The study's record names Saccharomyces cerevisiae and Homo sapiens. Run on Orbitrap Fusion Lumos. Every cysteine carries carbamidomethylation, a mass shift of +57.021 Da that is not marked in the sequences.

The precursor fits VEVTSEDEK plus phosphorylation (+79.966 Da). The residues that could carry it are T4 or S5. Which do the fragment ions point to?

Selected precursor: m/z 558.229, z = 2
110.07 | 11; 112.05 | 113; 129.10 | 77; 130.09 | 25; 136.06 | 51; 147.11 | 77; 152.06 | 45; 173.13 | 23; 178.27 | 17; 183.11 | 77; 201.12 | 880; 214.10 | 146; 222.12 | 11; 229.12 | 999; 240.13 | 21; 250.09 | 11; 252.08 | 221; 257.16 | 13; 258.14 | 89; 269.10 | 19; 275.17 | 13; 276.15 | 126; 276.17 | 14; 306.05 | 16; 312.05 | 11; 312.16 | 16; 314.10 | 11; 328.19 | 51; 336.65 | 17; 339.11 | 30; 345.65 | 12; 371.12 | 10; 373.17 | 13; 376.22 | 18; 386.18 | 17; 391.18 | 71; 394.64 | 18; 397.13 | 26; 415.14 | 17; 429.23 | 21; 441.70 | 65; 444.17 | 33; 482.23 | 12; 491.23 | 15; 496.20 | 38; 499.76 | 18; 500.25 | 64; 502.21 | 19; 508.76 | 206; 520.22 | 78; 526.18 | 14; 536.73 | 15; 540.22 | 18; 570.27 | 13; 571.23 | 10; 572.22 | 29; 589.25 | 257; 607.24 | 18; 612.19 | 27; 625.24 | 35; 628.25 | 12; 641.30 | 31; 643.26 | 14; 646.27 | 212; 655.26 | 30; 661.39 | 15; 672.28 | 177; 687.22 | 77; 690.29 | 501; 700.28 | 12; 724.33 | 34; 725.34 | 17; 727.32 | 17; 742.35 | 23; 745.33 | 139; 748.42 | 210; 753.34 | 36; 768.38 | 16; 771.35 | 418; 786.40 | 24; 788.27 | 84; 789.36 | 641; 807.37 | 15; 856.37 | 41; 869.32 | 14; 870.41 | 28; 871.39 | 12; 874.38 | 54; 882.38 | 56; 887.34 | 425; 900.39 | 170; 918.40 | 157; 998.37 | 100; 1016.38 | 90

The peptide is VEVTS(+79.97)EDEK; the site is S5. The fragment evidence, b4 at 429.23 and y5 at 687.22, agrees with S5 but not with T4.

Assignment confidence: high
Matched peaks: y1-H2O = 129.10 | y1-NH3 = 130.09 | y1 = 147.11 | a2 = 201.12 | b2 = 229.12 | y2-H2O = 258.14 | y2 = 276.15 | b3 = 328.19 | y6-H3PO4^2 = 345.65 | y3-H2O = 373.17 | y3 = 391.18 | y6^2 = 394.64 | b4 = 429.23 | y7^2 = 444.17 | y4-H2O = 502.21 | y4 = 520.22 | y5-H3PO4 = 589.25 | y5 = 687.22 | y6-H3PO4 = 690.29 | y6 = 788.27 | y7-H3PO4 = 789.36 | y7-H2O = 869.32 | y7 = 887.34 | y8-H3PO4 = 918.40 | y8-H2O = 998.37 | y8 = 1016.38